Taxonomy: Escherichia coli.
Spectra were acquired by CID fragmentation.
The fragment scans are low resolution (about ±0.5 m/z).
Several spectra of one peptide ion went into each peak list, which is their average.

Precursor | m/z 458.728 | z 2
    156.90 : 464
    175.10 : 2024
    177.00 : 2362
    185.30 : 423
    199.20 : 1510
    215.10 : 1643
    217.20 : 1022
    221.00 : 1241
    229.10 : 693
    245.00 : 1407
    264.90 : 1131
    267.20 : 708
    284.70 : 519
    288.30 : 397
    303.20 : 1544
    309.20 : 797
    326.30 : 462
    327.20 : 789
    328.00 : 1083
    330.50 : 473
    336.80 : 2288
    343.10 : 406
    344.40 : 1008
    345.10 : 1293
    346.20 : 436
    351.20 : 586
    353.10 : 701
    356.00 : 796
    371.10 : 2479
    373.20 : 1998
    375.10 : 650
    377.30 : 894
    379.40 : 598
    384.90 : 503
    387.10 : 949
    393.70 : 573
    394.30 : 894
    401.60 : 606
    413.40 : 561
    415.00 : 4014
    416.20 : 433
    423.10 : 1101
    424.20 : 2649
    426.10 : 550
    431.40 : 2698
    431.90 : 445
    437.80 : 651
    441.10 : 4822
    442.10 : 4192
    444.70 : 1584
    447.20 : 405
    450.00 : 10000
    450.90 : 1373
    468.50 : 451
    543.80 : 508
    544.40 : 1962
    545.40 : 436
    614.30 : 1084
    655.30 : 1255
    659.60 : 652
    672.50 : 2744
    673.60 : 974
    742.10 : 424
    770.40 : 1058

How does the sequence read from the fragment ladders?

The precursor at m/z 458.728, charge 2+, has a neutral mass of 915.441 Da.

In the y series, reading runs from the C-terminus and begins at water plus a proton (19.018):
y1 175.10: +156.08 = R
y2 303.20: +128.10 = K/Q
y3 431.40: +128.20 = K/Q
y4 544.40: +113.00 = L/I
y5 672.50: +128.10 = K/Q
Going from the last y ion to the whole peptide (MH+): 243.95 = maybe D + E, or F + P, or L/I + M, or M(+15.99) + P; order not shown

b series, read from the N-terminus, beginning at a proton (1.007):
b2 245.00: +243.99 = maybe D + E, or F + P, or L/I + M, or M(+15.99) + P; order not shown
b3 373.20: +128.20 = K/Q
b5 614.30: +241.10 = maybe K/Q + L/I; order not shown
The gap from the last b ion to the whole peptide (MH+, less water) is 284.14, which corresponds to maybe F + H, or H + M(+15.99), or K/Q + R; order not shown

Putting the steps together: <gap 243.99>(K/Q)L(K/Q)(K/Q)R. This is not a full sequence. I and L are not distinguished.

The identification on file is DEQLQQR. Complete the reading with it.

DE weighs 244.070, for the gap of 243.99.
Peptide mass: 915.441 Da (calculated).

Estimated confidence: 99%
Ion assignments: 175.10 (y1); 217.20 (a2); 245.00 (b2); 303.20 (y2); 336.80 (y5²⁺); 345.10 (a3); 373.20 (b3); 431.40 (y3); 450.00 (parent-H2O²⁺); 544.40 (y4); 545.40 (y4 iso1); 614.30 (b5); 672.50 (y5); 673.60 (y5 iso1)